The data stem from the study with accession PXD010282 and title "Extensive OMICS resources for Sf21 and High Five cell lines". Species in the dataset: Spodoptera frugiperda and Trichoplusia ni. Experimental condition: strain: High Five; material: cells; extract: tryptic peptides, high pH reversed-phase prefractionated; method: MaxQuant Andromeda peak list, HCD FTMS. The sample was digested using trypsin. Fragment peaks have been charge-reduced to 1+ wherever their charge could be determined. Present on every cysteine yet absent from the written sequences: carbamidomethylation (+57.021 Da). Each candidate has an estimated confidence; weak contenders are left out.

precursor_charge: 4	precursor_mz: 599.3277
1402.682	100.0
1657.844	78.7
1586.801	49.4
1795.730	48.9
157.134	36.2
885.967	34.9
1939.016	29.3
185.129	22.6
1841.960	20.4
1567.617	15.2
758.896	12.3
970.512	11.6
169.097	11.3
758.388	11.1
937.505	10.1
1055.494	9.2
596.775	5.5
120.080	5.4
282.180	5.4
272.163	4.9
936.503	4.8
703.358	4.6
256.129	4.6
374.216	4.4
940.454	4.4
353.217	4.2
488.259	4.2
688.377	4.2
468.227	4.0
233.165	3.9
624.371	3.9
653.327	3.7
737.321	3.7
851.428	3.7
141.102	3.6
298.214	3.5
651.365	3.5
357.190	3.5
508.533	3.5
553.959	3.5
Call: ALLASPALAALPLHDHDTVQANR (secure)
Molecular formula: C105H172N32O32; Mass error: +0.1 ppm; Intensity explained: 78%; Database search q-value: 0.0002; Observed mass: 2393.282 Da; Residues the ladder does not order: A1-L2, A4-S5, H16-D17, T18-V19, Q20-R23
Peak assignments:
  488.26 y4
  688.38 y6
  940.45 y8
  1055.49 y9
  596.78 y10^2+
  653.33 y11^2+
  1402.68 y12
  468.23 y12^3+
  758.39 y13^2+
  1586.80 y14
  1657.84 y15
  885.97 y16^2+
  1841.96 y17
  1939.02 y18
  185.13 b2
  298.21 b3
  624.37 b7
  157.13 a2
  141.10 internal PA-28
  169.10 internal PA
  256.13 internal ASP
  272.16 internal LAS
  282.18 internal PAL
  353.22 internal PALA
  758.90 y13^2+ isotope